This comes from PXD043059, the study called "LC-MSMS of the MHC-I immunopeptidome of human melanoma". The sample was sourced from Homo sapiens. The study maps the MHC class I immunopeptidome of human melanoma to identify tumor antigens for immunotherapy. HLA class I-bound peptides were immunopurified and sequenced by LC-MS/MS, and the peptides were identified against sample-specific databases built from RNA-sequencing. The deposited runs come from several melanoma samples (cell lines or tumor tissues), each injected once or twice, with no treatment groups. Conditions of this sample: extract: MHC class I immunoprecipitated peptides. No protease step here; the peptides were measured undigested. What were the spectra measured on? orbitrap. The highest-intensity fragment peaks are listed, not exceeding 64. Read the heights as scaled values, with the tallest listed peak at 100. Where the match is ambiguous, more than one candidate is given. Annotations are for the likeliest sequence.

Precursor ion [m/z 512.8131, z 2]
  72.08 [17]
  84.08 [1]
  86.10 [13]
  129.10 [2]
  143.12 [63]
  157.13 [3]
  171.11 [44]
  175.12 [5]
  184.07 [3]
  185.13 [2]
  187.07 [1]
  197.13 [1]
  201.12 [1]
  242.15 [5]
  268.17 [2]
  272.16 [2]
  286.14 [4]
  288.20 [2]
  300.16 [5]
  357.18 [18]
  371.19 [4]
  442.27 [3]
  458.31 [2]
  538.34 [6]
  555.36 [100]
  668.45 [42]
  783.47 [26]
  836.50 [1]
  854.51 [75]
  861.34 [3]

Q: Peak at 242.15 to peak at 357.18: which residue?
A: The peaks are 115.03 apart, matching aspartate (D) with residue mass 115.03.

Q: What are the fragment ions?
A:
- 72.08: immonium V
- 86.10: immonium L/I
- 143.12: a2
- 171.11: b2
- 175.12: y1
- 187.07: int AD
- 242.15: b3
- 268.17: int IPG
- 286.14: int VAD
- 288.20: y2
- 300.16: int ADI
- 357.18: b4
- 458.31: y4
- 538.34: y5-17
- 555.36: y5
- 668.45: y6
- 783.47: y7
- 836.50: y8-18
- 854.51: y8

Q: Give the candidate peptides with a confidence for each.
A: AVADIPGIIR
Confidence: 99%

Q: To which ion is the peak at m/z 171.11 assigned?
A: You are looking at b2 at m/z 171.11, which corresponds to the first 2 residues (AV), charge 1+.